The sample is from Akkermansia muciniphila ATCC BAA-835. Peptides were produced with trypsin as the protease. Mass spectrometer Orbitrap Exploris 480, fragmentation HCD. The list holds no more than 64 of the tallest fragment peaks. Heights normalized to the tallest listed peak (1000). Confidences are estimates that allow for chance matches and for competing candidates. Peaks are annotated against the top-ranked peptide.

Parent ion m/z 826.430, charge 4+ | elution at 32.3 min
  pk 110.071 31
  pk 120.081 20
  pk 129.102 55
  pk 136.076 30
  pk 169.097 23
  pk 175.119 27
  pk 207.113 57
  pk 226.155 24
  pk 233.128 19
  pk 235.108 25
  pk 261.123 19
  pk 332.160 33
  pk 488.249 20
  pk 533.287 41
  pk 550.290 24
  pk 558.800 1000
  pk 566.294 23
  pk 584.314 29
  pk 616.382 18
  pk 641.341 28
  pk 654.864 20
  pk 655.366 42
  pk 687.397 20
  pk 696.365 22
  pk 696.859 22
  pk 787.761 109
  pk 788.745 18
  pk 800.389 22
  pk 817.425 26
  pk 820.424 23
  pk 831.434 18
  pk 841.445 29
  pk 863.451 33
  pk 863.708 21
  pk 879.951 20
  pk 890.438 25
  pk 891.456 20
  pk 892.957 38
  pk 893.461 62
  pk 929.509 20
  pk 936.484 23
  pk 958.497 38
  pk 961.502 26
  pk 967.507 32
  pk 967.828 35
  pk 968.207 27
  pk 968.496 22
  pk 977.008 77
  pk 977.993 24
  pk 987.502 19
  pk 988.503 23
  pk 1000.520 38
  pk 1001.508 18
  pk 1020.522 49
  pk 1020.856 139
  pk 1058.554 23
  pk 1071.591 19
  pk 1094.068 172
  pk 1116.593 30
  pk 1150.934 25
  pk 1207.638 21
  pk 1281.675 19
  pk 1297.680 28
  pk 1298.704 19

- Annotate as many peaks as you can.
  m/z 175.119: y_1 +R
m/z 533.287: y_4 +QMV
m/z 863.451: y_7 +KSD
m/z 1116.593: y_9 +PR
m/z 558.800: y_9^2+
m/z 841.445: y_14^2+
m/z 958.497: y_16^2+ +SF
m/z 1058.554: y_18^2+ +TV
m/z 967.507: y_25^3+
m/z 235.108: b_2 +SF
m/z 332.160: b_3 +P
m/z 890.438: b_8
m/z 987.502: b_9 +P
m/z 879.951: b_16^2+
m/z 936.484: b_17^2+ +L
m/z 1094.068: b_20^2+ +TVD
m/z 550.290: y_9-NH3^2+
m/z 207.113: a_2
m/z 169.097: internal PA
m/z 226.155: internal PK
m/z 488.249: internal PKFD
m/z 584.314: internal PRKSD
m/z 110.071: H immonium
m/z 120.081: F immonium
m/z 988.503: b_9 13C

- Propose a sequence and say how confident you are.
  SFPAPKFDPTVTVSFHLTVDPRKSDQMVR (secure, 99%)

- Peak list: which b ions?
  b2, b3, b8, b9, b16, b17 and b20.

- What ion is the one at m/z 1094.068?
  The ion b_20^2+ gives the peak at m/z 1094.068; it corresponds to the first 20 residues (SFPAPKFDPTVTVSFHLTVD), charge 2+.